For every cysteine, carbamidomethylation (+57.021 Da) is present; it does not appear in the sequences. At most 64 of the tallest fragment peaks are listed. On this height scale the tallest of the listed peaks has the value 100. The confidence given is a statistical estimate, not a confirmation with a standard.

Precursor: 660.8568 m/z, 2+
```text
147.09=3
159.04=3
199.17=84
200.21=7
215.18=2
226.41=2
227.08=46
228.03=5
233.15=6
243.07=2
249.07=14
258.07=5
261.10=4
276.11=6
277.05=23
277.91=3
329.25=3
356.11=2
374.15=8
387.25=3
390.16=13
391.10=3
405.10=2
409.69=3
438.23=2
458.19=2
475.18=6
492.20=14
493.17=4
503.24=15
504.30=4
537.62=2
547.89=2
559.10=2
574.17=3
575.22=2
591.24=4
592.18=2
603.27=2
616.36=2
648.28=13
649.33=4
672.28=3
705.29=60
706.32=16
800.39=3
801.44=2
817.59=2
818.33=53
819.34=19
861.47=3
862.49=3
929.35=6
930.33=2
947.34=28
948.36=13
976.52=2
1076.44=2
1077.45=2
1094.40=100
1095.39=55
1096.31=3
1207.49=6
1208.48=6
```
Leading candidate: IIFELGGVSEEK 99%
Modifications: none
Formula: C60H97N13O20
Monoisotopic mass: 1319.6973 Da
Precursor mass error: +1.3 ppm
Explained intensity: 81%
Bonds covered: 11 of 11
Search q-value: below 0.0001
Source protein: Large ribosomal subunit protein uL16 (rplP, D6GQ65)
Peak assignments: 1094.40: y10, 199.17: a2, 705.29: y7, 1095.39: y10 isotope, 818.33: y8, 227.08: b2, 947.34: y9, 819.34: y8 isotope, 706.32: y7 isotope, 503.24: b4, 492.20: y4, 948.36: y9 isotope, 648.28: y6, 374.15: b3, 276.11: y2, 929.35: y9-H2O, 1207.49: y11, 258.07: y2-H2O, 649.33: y6 isotope, 504.30: b4 isotope, 493.17: y4 isotope, 591.24: y5, 800.39: y8-H2O, 409.69: y8++, 574.17: y5-NH3, 147.09: y1, 1077.45: y10-NH3, 356.11: b3-H2O, 547.89: y10++, 405.10: y3, 616.36: b5, 1076.44: y10-H2O, 592.18: y5 isotope

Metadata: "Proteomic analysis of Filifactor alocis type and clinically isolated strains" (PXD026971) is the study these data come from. The biological material was derived from Filifactor alocis. Recorded for this sample: material: cells; medium: fastidious anaerobe agar; time: 3 days; extract: tryptic digest (PreOmics iST). Proteins were subjected to digestion with trypsin. Fragmentation by HCD; spectra measured on Orbitrap Fusion. Low-resolution MS/MS; allow 0.5 m/z on fragment masses.